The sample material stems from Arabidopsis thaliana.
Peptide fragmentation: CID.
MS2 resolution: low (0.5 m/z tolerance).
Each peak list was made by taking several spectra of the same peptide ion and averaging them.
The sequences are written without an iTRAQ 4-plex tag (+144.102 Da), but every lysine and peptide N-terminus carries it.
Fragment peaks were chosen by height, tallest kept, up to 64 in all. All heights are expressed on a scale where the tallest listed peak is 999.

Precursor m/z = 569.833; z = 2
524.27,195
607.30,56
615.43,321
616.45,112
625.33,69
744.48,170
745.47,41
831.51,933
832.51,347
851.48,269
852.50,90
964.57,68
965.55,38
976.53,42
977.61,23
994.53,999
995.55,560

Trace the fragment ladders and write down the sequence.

The precursor's neutral mass is 1137.651 Da, given m/z 569.833 and charge 2+.

y series (read from the C-terminus; start 19.018, water plus a proton):
y? 615.43: +596.41 = an open gap
y? 744.48: +129.05 = E
y? 831.51: +87.03 = S
What remains between the final y ion and the whole peptide (MH+)? 307.15 = Y with the terminal +144.10

b series, read from the N-terminus, beginning at a proton (1.007):
b? 524.27: +523.26 = an open gap
b? 625.33: +101.06 = T
b? 851.48: +226.15 = a gap consistent with E + P, or L/I + L/I
b? 964.57: +113.09 = L/I
Gap from the last b ion to MH+ - H2O: 156.08 = R

So far the sequence reads YSET[226.15 Da]LR, with masses in place of the unread parts. L = Leu or Ile.

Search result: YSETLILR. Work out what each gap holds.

- LI: calculated 226.168, observed 226.15
Calculated mass 1137.652 Da; observed 1137.651 Da.

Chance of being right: 0.99
Assignments: 524.27 is b3, 607.30 is b4-H2O, 615.43 is y5, 616.45 is y5 iso1, 625.33 is b4, 744.48 is y6, 745.47 is y6 iso1, 831.51 is y7, 832.51 is y7 iso1, 851.48 is b6, 852.50 is b6 iso1, 964.57 is b7, 965.55 is b7 iso1